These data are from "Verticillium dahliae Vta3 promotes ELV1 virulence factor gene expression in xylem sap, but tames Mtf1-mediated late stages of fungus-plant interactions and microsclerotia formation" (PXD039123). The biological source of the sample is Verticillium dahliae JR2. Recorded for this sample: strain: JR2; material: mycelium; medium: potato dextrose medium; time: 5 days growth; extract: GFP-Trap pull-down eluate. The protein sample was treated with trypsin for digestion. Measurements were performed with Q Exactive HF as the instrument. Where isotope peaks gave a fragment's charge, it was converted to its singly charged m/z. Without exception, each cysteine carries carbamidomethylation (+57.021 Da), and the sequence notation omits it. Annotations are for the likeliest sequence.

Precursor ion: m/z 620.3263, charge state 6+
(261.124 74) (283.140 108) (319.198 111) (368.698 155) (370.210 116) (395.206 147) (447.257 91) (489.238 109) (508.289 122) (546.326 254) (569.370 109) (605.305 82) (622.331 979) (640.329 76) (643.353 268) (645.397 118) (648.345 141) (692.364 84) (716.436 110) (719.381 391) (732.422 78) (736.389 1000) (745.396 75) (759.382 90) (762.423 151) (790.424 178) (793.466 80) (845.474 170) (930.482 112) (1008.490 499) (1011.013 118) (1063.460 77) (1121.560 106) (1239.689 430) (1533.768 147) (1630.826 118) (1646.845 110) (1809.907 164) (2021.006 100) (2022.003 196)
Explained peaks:
283.140,internal-NPA
319.198,y3
370.210,internal-PSGK
395.206,b4
447.257,y4
508.289,b5
546.326,y5
605.305,b6-NH3
622.331,b6
645.397,y6
716.436,y7
719.381,b7
762.423,a8
790.424,b8
845.474,y8
1011.013,y18^2
1533.768,y14
1646.845,y15
1809.907,y16
2021.006,y18
2022.003,y18 13C
First choice: GSIHINPANPSGKPVINPNYLGHEHDIEAVVQTAK [strong, 90%]
PTMs: none
Theoretical neutral mass: 3715.9071 Da
Mass error: +1.9 ppm
Explained intensity: 52%
Backbone bonds with an ion: 15 of 34
Protein match: Glucose-methanol-choline oxidoreductase N-terminal domain-containing protein (BJF96_g6545, A0AA44WIA3)
Measured neutral mass: 3715.914 Da
Order not shown by the fragments: G1-H4, N9-N17, P18-N19, G22-I27, T33-K35